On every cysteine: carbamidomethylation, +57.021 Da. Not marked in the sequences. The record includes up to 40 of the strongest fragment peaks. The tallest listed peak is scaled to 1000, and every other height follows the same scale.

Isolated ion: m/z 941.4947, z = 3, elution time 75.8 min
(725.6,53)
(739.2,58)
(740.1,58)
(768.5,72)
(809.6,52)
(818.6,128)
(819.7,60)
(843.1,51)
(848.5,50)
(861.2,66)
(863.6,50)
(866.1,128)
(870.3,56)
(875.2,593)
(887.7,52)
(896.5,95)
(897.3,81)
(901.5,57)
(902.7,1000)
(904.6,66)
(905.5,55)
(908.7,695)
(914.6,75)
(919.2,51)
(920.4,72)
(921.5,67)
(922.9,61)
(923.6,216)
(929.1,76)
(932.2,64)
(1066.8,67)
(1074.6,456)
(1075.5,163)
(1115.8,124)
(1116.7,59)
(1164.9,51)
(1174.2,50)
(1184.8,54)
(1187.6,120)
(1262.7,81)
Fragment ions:
  848.5 y8
  1074.6 y10 +PE
  1187.6 y11 +L
  768.5 b6
  725.6 b12^2
  818.6 b14^2 +SV
  875.2 b15^2 +L
  923.6 b16^2 +P
  866.1 b15-H2O^2
  1075.5 y10 13C
Best match: ITKM(ox)DYPKQTQVSVLPEGGETPLFK
Est. probability: 90%
Next best: n/a
PTMs: oxidation on M4
Elemental formula: C127H204N30O40S
Backbone bonds with an ion: 6 of 24
Source protein: Gelsolin (GSN, P06396)
Protein positions: 366-390
Observed mass: 2821.462 Da
Termini: one end was not made by the enzyme
Residues the ladder does not order: I1-Y6, P7-V12, S13-V14, G18-K25

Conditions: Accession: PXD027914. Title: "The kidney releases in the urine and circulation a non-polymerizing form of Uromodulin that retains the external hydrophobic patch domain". The sample analysed here came from Homo sapiens. Sample details: method: Orbitrap Fusion Lumos, chymotrypsin digest, CID. enzyme=chymotrypsin. Fragmentation used: CID. Fragment tolerance: 0.5 m/z.